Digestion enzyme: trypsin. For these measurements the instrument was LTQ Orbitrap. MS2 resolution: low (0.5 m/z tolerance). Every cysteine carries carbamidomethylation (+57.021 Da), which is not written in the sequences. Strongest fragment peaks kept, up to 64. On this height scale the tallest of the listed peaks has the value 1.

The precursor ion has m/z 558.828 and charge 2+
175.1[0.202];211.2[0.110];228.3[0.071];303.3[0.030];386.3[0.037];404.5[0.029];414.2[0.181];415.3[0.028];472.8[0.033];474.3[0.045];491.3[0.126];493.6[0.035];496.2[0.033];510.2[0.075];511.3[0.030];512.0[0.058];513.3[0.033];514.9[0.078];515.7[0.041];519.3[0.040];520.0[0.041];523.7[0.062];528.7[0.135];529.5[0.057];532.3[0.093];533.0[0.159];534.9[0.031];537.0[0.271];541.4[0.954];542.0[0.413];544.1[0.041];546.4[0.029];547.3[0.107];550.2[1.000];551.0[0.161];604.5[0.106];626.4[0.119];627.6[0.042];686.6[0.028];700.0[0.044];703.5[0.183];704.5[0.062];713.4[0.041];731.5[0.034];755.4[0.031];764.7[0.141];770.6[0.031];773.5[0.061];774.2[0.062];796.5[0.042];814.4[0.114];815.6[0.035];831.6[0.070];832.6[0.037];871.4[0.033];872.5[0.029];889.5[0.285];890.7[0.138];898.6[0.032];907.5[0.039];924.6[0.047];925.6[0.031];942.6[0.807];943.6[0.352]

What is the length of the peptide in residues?
The peptide is 10 residues long.

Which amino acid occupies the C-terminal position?
Arginine (R)

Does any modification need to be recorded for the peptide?
No modification to report.

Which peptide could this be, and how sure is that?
{"ARGEVISTKR": "almost certain, 99%"}

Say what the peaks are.
175.1,y(1)+
303.3,y(2)+
491.3,y(4)+
604.5,y(5)+
703.5,y(6)+
889.5,y(8)+
228.3,b(2)+
414.2,b(4)+
513.3,b(5)+
626.4,b(6)+
713.4,b(7)+
814.4,b(8)+
942.6,b(9)+
474.3,y(4)-NH3+
871.4,y(8)-H2O+
211.2,b(2)-NH3+
796.5,b(8)-H2O+
924.6,b(9)-H2O+
550.2,precursor-H2O++
415.3,b(4)+ isotope
704.5,y(6)+ isotope
890.7,y(8)+ isotope
943.6,b(9)+ isotope

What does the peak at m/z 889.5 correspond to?
The ion at m/z 889.5 is y(8)+, corresponding to the last 8 residues (GEVISTKR), charge 1+.